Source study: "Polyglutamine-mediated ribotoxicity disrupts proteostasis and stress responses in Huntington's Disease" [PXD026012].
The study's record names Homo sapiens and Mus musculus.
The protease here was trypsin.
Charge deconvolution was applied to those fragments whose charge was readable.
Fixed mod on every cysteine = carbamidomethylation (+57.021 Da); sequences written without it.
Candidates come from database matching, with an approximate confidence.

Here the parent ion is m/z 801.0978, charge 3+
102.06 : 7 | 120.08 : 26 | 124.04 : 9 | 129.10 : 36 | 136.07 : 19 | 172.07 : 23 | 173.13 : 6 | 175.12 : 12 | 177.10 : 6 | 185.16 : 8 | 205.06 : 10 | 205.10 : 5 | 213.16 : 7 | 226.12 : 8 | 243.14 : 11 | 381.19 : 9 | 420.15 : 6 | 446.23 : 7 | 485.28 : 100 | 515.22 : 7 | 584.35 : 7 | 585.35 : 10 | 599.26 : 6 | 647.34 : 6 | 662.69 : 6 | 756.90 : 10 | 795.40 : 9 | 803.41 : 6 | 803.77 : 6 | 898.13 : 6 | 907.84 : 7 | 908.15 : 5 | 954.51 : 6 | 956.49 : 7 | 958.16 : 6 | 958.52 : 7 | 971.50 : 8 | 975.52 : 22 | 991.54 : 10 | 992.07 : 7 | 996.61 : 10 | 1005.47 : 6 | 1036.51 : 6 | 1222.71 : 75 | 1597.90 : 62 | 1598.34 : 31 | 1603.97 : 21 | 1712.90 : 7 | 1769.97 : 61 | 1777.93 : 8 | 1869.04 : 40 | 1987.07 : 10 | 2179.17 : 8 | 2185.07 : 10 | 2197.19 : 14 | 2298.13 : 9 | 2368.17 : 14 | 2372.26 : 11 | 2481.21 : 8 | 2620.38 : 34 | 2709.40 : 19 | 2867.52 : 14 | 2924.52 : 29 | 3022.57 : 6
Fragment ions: 175.12 (y1 +R), 996.61 (y9), 1222.71 (y11 +PE), 1769.97 (y16), 1869.04 (y17 +V), 2197.19 (y20 +NTL), 205.06 (b2 +GM[+15.9949]), 420.15 (b4 +NT), 2179.17 (y20-H2O), 515.22 (b5-H2O), 102.06 (immonium E), 136.07 (immonium Y)
Putative peptide: GM[+15.9949]NTLVGYDLVPEPKIIDAALR
How sure: probable
Formula: C107H177N27O33S
Precursor mass error: -0.3 ppm
Backbone bonds with an ion: 7 of 21
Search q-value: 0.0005
Protein: Cytochrome c oxidase subunit 5A, mitochondrial (Cox5a, P12787)
Species: Mus musculus
Neutral mass: 2400.272 Da
Order not shown by the fragments: G1-M2, N3-T4, G7-V11, P12-E13, P14-L21